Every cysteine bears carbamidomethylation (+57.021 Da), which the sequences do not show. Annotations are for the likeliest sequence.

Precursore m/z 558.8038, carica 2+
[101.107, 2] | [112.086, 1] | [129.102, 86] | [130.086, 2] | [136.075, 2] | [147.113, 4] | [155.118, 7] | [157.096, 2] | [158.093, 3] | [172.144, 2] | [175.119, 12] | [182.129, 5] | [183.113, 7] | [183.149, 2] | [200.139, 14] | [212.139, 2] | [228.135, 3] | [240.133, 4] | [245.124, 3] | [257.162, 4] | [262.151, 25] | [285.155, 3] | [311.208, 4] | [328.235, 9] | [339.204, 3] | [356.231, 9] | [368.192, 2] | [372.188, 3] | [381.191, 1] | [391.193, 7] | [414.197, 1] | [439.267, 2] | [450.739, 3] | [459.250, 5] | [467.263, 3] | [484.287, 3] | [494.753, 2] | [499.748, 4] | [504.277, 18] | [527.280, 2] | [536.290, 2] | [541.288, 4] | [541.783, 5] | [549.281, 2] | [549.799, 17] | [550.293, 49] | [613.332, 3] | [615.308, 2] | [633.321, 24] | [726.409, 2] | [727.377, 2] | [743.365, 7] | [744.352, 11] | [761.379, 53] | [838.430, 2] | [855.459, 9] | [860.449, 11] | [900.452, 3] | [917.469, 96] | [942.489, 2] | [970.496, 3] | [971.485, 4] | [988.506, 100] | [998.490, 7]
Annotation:
- y1 +R, 175.119
- y2 +S, 262.151
- y3 +E, 391.193
- y4 +L, 504.277
- y5 +E, 633.321
- y6 +Q, 761.379
- y6^2+, 381.191
- y7 +V, 860.449
- y8 +G, 917.469
- y9 +A, 988.506
- y9^2+, 494.753
- b2 +KA, 200.139
- b3 +G, 257.162
- b4 +V, 356.231
- b5 +Q, 484.287
- b6 +E, 613.332
- b7 +L, 726.409
- b8 +E, 855.459
- b9 +S, 942.489
- y1-NH3, 158.093
- y2-NH3, 245.124
- y5-H2O, 615.308
- y6-H2O, 743.365
- y6-NH3, 744.352
- y6-H2O^2+, 372.188
- y9-H2O, 970.496
- y9-NH3, 971.485
- b2-H2O, 182.129
- b2-NH3, 183.113
- b3-NH3, 240.133
- b4-NH3, 339.204
- b5-NH3, 467.263
- b8-NH3, 838.430
- a1, 101.107
- a2, 172.144
- a4, 328.235
- precursor-H2O^2+, 549.799
- precursor-NH3^2+, 550.293
- GV-CO internal, 129.102
- GV internal, 157.096
- VQ internal, 228.135
- GVQ internal, 285.155
- GVQE internal, 414.197
- Imm-R-NH3, 112.086
Likeliest peptide: KAGVQELESR
Est. probability: 0.99
Mods: none; Calculated mass: 1115.5935 Da; Error: -0.4 ppm; Share of listed intensity explained: 91%; Order not fixed by the main ion series: none

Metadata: The sample: run type: standard. Which fragmentation method? HCD. Origin: chemical peptide synthesis.